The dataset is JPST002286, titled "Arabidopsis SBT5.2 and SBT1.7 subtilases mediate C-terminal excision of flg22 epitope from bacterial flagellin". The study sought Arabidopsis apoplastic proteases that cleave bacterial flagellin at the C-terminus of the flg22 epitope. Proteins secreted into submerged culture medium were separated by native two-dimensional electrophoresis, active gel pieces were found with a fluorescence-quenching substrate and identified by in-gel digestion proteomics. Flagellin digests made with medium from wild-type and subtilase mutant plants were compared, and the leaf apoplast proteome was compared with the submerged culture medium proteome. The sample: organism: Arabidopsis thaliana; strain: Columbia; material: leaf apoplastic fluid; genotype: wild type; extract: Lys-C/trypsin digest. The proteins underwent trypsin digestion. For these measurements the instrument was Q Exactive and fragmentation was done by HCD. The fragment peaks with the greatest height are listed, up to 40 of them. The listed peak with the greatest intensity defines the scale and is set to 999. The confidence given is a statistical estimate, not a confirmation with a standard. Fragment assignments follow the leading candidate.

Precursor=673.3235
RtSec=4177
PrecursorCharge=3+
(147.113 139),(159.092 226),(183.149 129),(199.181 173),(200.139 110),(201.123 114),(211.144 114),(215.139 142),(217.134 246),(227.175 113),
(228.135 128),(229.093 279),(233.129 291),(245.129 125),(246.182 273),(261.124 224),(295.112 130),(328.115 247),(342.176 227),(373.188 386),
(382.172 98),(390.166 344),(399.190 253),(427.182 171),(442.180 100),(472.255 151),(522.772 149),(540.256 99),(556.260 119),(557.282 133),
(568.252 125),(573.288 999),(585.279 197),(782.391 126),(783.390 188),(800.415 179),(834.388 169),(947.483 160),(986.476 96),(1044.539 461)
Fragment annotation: y1 (147.11), y2 (246.18), y5 (573.29), y7 (800.42), y8 (947.48), y9 (1044.54), y9 2+ (522.77), b2 (229.09), b3 (342.18), b5 (585.28), y5-NH3 (556.26), y7-NH3 (783.39), b4-NH3 (382.17), b5-NH3 (568.25), a5 (557.28), internal NL-CO (200.14), internal PF-CO (217.13), internal NL (228.14), internal PY-CO (233.13), internal PF (245.13), internal PY (261.12), internal PDD (328.12), internal PFQ (373.19), internal PYE (390.17), internal VPDD (427.18), internal PFQV (472.26), Imm-W (159.09)
Proposed peptide: NNLGWPYEPFQVPDDVK
P(correct): 0.99
Elemental formula: C94H132N22O28
Theoretical neutral mass: 2016.9581 Da
Share of listed intensity explained: 78%
Order not shown by the fragments: G4-W5, P6-E8, Q11-V12, P13-D15